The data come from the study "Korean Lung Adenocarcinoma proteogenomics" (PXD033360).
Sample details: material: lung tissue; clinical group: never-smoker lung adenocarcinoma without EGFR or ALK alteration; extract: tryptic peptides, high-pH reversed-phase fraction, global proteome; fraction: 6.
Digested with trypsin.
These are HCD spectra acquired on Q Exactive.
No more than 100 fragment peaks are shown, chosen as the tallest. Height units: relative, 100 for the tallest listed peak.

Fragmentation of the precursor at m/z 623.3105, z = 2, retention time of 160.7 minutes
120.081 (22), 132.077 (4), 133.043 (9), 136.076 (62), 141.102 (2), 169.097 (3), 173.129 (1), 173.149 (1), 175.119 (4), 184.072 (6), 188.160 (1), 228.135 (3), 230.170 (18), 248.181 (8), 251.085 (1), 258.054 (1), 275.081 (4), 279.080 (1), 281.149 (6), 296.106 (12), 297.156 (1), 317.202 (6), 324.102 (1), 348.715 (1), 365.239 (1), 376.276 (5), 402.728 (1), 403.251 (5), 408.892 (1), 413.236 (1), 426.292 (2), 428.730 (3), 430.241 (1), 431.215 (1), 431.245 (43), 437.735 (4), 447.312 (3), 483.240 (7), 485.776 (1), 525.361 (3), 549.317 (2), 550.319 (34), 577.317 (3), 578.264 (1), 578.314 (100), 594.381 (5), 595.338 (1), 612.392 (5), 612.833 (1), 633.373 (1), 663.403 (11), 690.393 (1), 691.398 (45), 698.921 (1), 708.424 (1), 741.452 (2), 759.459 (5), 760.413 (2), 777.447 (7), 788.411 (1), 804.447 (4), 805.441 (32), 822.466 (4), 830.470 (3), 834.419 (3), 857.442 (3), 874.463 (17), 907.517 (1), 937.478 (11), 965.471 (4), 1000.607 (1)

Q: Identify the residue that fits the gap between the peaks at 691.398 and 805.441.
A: The gap amounts to 114.043; the matching residue is asparagine (N) at residue mass 114.043.

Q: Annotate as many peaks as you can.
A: 120.08 (immonium F), 133.04 (immonium C(cam)), 136.08 (immonium Y), 228.14 (int LN), 230.17 (cleaved tag), 275.08 (int NC[Carbamidomethyl]), 281.15 (y2), 296.11 (int C[Carbamidomethyl]Y-CO), 317.20 (b1), 324.10 (int C[Carbamidomethyl]Y), 403.25 (a2), 413.24 (b2-H2O), 431.25 (b2), 550.32 (a3), 578.31 (b3), 663.40 (a4), 691.40 (b4), 777.45 (a5), 788.41 (b5-NH3), 805.44 (b5), 937.48 (a6), 965.47 (b6)

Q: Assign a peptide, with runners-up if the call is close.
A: [TMT6plex]-SNFLNC[Carbamidomethyl]YV, high, 98%

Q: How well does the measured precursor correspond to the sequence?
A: The mass error is +0.2 ppm, as the calculated m/z is 623.3104.

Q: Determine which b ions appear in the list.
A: b1, b2, b3, b4, b5 and b6.

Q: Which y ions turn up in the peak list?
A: y2.